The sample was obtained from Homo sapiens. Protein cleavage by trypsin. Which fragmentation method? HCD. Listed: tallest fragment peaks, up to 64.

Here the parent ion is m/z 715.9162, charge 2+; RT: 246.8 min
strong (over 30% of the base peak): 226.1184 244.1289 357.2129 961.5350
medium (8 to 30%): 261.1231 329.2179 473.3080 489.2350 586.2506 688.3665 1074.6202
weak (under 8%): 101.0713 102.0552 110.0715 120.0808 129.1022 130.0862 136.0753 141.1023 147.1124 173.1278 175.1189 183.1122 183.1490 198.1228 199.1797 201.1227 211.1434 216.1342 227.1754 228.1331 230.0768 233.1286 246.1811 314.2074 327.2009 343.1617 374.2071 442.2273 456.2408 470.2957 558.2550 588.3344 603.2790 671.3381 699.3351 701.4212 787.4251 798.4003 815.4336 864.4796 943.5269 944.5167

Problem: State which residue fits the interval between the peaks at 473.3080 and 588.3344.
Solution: The interval measures 115.0264 and matches aspartate (D), residue mass 115.0269.

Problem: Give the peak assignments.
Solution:
| m/z | ion |
|---|---|
| 129.1022 | y1-H2O |
| 130.0862 | y1-NH3 |
| 136.0753 | imm(Y) |
| 147.1124 | y1 |
| 183.1490 | IP-CO internal |
| 199.1797 | LL-CO internal |
| 211.1434 | IP internal |
| 216.1342 | a2 |
| 226.1184 | b2-H2O |
| 227.1754 | LL internal |
| 228.1331 | NL internal |
| 230.0768 | DN internal |
| 233.1286 | PY-CO internal |
| 244.1289 | b2 |
| 246.1811 | y2 |
| 261.1231 | PY internal |
| 327.2009 | NLV internal |
| 329.2179 | a3 |
| 343.1617 | LDN internal |
| 357.2129 | b3 |
| 374.2071 | IPY internal |
| 442.2273 | DNLV internal |
| 470.2957 | b4 |
| 473.3080 | y4 |
| 489.2350 | PYLD internal |
| 588.3344 | y5 |
| 603.2790 | PYLDN internal |
| 701.4212 | y6 |
| 864.4796 | y7 |
| 943.5269 | y8-H2O |
| 944.5167 | y8-NH3 |
| 961.5350 | y8 |
| 1074.6202 | y9 |

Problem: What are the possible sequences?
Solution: {"[+43.0058]-SLLIPYLDNLVK": "99%"}

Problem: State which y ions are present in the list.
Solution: y1, y2, y4, y5, y6, y7, y8 and y9.

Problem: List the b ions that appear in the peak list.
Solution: b2, b3 and b4.

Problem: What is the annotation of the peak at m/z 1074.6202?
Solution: m/z 1074.6202, ion y9, the last 9 residues (IPYLDNLVK), charge 1+.

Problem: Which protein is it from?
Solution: Importin-5 (IPO5, O00410), residues 476 to 487.